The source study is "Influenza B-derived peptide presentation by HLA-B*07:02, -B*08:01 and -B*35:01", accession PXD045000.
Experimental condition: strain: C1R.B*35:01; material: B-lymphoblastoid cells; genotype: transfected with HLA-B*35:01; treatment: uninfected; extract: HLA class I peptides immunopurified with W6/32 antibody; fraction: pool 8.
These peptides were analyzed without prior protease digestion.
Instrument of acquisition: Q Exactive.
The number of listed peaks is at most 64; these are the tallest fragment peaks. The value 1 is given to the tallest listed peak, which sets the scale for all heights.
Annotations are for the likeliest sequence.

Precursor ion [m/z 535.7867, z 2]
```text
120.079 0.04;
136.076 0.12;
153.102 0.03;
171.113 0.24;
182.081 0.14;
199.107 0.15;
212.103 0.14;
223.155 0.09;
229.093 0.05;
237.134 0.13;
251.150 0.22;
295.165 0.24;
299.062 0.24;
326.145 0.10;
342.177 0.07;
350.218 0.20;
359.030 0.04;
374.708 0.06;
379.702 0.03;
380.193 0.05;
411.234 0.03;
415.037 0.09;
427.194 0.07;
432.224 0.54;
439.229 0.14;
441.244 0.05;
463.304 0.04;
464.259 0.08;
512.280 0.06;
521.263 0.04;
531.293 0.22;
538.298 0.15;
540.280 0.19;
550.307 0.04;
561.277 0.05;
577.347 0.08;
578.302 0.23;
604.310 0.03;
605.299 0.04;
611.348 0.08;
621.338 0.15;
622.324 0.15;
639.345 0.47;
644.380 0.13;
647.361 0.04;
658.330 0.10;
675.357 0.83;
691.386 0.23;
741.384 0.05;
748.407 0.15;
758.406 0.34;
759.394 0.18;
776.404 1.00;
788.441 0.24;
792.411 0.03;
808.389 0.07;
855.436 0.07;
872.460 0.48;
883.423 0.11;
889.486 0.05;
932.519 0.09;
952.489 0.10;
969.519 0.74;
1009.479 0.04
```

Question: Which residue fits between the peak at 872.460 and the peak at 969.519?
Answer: A gap of 97.059 fits proline (P), residue mass 97.053.

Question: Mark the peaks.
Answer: imm(Y) at 136.08 | a2 at 171.11 | y1 at 182.08 | b2 at 199.11 | internal PN at 212.10 | internal HI-28 at 223.16 | internal NN at 229.09 | internal VH at 237.13 | internal HI at 251.15 | y2 at 295.17 | internal PNN at 326.15 | internal NNL at 342.18 | internal LVH at 350.22 | b7-18(2+) at 379.70 | b7-17(2+) at 380.19 | b4 at 427.19 | y3 at 432.22 | internal PNNL at 439.23 | internal NNLV at 441.24 | internal LVHI at 463.30 | internal NLVH at 464.26 | a5 at 512.28 | y4 at 531.29 | internal PNNLV at 538.30 | b5 at 540.28 | a6 at 611.35 | b6-18 at 621.34 | b6-17 at 622.32 | b6 at 639.35 | y5 at 644.38 | internal PNNLVH at 675.36 | y6-17 at 741.38 | a7 at 748.41 | b7 at 776.40 | y7-17 at 855.44 | y7 at 872.46 | b8 at 889.49 | y8-17 at 952.49 | y8 at 969.52

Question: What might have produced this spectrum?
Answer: TPNNLVHIY
P(correct): 0.99

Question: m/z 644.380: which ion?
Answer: m/z 644.380 is due to y5, that is, the last 5 residues (LVHIY), charge 1+.

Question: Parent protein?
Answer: Homologous recombination OB-fold protein (HROB, Q8N3J3), residues 565 to 573.

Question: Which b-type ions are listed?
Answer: b2, b4, b5, b6, b7 and b8.

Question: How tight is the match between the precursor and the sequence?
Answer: That is an error of +3.0 ppm, since the calculated m/z is 535.7851.